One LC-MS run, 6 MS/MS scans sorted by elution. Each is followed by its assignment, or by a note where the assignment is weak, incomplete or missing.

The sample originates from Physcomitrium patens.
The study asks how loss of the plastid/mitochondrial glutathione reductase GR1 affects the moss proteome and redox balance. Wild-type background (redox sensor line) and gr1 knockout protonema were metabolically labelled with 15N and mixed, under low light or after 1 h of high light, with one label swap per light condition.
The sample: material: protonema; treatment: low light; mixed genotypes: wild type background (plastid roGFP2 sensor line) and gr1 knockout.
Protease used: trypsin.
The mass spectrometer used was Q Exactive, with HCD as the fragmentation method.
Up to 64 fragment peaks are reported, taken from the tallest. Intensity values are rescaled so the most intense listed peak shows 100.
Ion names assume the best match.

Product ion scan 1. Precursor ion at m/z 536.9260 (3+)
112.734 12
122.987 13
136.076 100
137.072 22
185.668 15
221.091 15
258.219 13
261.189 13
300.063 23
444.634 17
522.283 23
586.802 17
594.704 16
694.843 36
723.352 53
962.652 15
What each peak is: 136.076 = Y immonium, 221.091 = b2, 522.283 = y9 2+, 586.802 = y10 2+, 694.843 = y12 2+, 723.352 = y13 2+
Putative IDs:
1. YGSEESESRPSKPR, probability 90%
Molecular formula: C66H105N21O26
Intensity explained: 61%
Bond coverage: 4 of 13
Neutral mass: 1607.756 Da

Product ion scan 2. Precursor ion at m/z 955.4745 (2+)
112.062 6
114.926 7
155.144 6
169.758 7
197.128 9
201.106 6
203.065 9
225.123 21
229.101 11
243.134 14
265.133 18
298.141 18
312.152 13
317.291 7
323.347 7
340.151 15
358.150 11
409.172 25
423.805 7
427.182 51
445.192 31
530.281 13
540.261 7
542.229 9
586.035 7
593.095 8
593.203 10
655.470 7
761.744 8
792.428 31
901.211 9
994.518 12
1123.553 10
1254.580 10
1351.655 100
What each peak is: 201.106 = internal-PM-CO, 203.065 = internal-DS, 225.123 = b2-H2O, 229.101 = internal-PM, 243.134 = b2, 340.151 = b3-H2O, 427.182 = b4-H2O, 445.192 = b4, 540.261 = b5-H2O, 792.428 = y7, 994.518 = y9, 1123.553 = y10, 1351.655 = y12
Putative IDs:
1. ELDSIPMETTPSGLQYK via the M+1 peak, probability 90%
Molecular formula: C83H133N19O30S
Intensity explained: 59%
Bond coverage: 6 of 16
Source protein: peptidylprolyl isomerase (LOC112280945, A0A7I4FPX0)
Neutral mass: 1908.934 Da (M+1 peak)

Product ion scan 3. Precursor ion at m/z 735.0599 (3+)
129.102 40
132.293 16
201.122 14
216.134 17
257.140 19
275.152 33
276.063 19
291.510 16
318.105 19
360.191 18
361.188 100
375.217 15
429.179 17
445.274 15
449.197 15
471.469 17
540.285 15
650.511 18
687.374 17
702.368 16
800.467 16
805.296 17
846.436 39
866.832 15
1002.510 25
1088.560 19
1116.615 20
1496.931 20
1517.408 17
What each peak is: 129.102 = y1-H2O, 201.122 = y2-NH3, 216.134 = b2, 445.274 = y4, 687.374 = y6, 702.368 = b12 2+, 800.467 = y7, 846.436 = b7, 1002.510 = y9, 1088.560 = b9
Putative IDs:
1. KSPEYLQIELDSLNQNLAK, probability 90%
Molecular formula: C97H159N25O33
Intensity explained: 34%
Bond coverage: 7 of 18
Neutral mass: 2202.158 Da

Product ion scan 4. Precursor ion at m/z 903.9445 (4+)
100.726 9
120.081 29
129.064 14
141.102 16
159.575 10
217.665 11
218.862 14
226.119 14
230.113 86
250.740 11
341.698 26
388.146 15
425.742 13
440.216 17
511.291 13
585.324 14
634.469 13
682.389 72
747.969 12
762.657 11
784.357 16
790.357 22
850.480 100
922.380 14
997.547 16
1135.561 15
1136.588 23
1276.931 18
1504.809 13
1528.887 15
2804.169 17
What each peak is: 120.081 = F immonium, 129.064 = b2, 341.698 = y8 2+, 388.146 = internal-TGDN, 425.742 = y10 2+, 585.324 = y7, 682.389 = y8, 850.480 = y10, 1136.588 = y13
Putative IDs:
1. AGSTSLSASTAVTGDNFLATDC(+57.02)TFVNTAPAPPGGAVGK via the M+2 peak, probability 60%
2. anything else, probability 40%
Neutral mass: 3611.749 Da (M+2 peak)

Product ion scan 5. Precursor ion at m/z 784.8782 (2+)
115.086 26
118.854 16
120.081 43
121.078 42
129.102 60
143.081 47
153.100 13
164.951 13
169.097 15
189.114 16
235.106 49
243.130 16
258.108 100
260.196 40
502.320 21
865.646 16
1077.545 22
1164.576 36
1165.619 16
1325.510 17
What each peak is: 115.086 = a2, 120.081 = F immonium, 143.081 = b2, 235.106 = internal-FS, 258.108 = b3, 260.196 = y2, 502.320 = y4, 1077.545 = y9, 1164.576 = y10
Putative IDs:
1. AADFSTDDMILEKL, probability 90%
Molecular formula: C68H109N15O25S
Intensity explained: 62%
Bond coverage: 6 of 13
Source protein: NAD-dependent epimerase/dehydratase domain-containing protein (LOC112275182, A9SEW4)
Neutral mass: 1567.742 Da

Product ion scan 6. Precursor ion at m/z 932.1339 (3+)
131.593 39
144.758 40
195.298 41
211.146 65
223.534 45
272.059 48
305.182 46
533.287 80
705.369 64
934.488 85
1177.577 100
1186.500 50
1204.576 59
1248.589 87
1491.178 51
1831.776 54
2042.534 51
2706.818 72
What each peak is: 305.182 = y3, 533.287 = y5, 705.369 = y7, 934.488 = y9, 1177.577 = y11, 1248.589 = y12
Putative IDs:
1. SAGGDGYISVEVSPLLANETQATIDSAK via the M+1 peak, probability 60%
2. anything else, probability 40%
Neutral mass: 2793.380 Da (M+1 peak)